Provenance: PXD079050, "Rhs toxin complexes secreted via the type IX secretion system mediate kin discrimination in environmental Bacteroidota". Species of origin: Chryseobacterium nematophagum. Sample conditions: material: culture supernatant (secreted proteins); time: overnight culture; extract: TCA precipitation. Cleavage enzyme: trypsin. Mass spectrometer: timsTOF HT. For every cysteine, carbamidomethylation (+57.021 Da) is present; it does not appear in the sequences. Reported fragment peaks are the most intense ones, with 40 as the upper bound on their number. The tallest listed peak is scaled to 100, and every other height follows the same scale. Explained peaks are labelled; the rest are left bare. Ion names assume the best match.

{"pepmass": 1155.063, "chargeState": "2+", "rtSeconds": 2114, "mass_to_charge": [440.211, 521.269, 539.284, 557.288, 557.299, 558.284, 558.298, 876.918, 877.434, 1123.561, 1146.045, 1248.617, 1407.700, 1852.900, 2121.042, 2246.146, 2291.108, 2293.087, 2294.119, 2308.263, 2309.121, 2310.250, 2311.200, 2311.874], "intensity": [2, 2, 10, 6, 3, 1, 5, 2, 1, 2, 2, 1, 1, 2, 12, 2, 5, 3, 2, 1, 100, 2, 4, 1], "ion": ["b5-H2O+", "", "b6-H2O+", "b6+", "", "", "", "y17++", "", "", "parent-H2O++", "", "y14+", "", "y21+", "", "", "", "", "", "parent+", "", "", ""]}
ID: TSPATVPTM[+15.9949]GTSTSTAEQIVQ[+0.9840]GK 25%; else TSPATVPTM[+15.9949]GTSTSTAEQ[+0.9840]IVQGK 25%; else other 50%
Neutral mass: 2308.111 Da